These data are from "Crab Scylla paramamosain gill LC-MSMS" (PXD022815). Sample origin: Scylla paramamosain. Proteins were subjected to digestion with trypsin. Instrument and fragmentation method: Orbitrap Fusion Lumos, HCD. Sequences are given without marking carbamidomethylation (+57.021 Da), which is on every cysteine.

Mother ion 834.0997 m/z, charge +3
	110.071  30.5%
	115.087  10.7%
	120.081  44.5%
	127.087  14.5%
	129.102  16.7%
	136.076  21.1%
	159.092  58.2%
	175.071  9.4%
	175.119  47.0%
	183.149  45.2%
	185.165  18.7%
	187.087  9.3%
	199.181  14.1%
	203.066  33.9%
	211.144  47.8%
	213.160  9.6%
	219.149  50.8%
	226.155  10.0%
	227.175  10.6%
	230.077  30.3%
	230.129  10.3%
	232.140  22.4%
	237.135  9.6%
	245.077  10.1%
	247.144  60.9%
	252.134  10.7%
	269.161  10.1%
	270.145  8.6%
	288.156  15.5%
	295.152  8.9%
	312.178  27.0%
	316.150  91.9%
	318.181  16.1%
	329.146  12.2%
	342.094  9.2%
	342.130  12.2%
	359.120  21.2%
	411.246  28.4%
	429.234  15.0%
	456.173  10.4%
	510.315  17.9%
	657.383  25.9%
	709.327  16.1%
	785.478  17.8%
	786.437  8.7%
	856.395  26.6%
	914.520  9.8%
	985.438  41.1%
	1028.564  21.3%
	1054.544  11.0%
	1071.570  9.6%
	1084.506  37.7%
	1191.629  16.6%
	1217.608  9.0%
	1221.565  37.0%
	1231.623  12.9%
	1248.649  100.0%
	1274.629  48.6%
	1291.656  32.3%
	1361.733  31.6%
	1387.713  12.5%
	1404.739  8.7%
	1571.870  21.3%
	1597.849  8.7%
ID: no confident match
Precursor neutral mass: 2499.277 Da